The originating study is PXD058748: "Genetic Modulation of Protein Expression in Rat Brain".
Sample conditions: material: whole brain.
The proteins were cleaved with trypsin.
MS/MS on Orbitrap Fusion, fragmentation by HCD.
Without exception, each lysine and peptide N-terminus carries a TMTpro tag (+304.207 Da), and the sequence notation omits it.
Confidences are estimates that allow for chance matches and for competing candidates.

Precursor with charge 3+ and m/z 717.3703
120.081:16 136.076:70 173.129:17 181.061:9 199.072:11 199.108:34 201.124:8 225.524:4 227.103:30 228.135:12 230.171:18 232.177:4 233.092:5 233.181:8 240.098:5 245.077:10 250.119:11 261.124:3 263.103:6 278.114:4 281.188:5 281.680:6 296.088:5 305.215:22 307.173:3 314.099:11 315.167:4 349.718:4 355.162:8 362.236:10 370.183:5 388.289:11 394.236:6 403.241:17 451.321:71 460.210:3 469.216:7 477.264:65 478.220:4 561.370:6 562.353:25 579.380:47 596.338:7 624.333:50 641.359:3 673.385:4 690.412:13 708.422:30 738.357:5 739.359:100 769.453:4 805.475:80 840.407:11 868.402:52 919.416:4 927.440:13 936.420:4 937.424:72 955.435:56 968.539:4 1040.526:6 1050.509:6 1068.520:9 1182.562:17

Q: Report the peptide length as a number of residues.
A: Number of residues: 13.

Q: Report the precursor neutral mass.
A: It comes to 2149.089 Da, via (m/z − 1.00728) × 3.

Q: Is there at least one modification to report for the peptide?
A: No, nothing to report.

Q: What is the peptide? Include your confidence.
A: GDFDESLNYPEQK
ID confidence: almost certain
Lower-ranked matches: nothing close

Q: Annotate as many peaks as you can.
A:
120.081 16 immonium F
136.076 70 immonium Y
173.129 17 internal SL-CO
181.061 9 unassigned
199.072 11 unassigned
199.108 34 internal PE-CO
201.124 8 internal SL
225.524 4 unassigned
227.103 30 internal PE
228.135 12 internal LN
230.171 18 unassigned
232.177 4 unassigned
233.092 5 unassigned
233.181 8 unassigned
240.098 5 unassigned
245.077 10 internal DE
250.119 11 internal NY-CO
261.124 3 internal YP
263.103 6 internal DF
278.114 4 internal NY
281.188 5 unassigned
281.680 6 y2-NH3++
296.088 5 unassigned
305.215 22 intact tag
307.173 3 unassigned
314.099 11 unassigned
315.167 4 internal SLN
349.718 4 unassigned
355.162 8 internal PEQ
362.236 10 b1
370.183 5 unassigned
388.289 11 unassigned
394.236 6 y4-H2O++
403.241 17 y4++
451.321 71 y1
460.210 3 unassigned
469.216 7 unassigned
477.264 65 b2
478.220 4 unassigned
561.370 6 y2-H2O
562.353 25 y2-NH3
579.380 47 y2
596.338 7 a3
624.333 50 b3
641.359 3 unassigned
673.385 4 unassigned
690.412 13 y3-H2O
708.422 30 y3
738.357 5 unassigned
739.359 100 b4
769.453 4 unassigned
805.475 80 y4
840.407 11 a5
868.402 52 b5
919.416 4 unassigned
927.440 13 a6
936.420 4 unassigned
937.424 72 b6-H2O
955.435 56 b6
968.539 4 y5
1040.526 6 a7
1050.509 6 b7-H2O
1068.520 9 b7
1182.562 17 b8

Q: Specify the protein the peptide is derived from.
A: Vacuolar protein sorting-associated protein 29 (Vps29, B2RZ78), residues 61 to 73.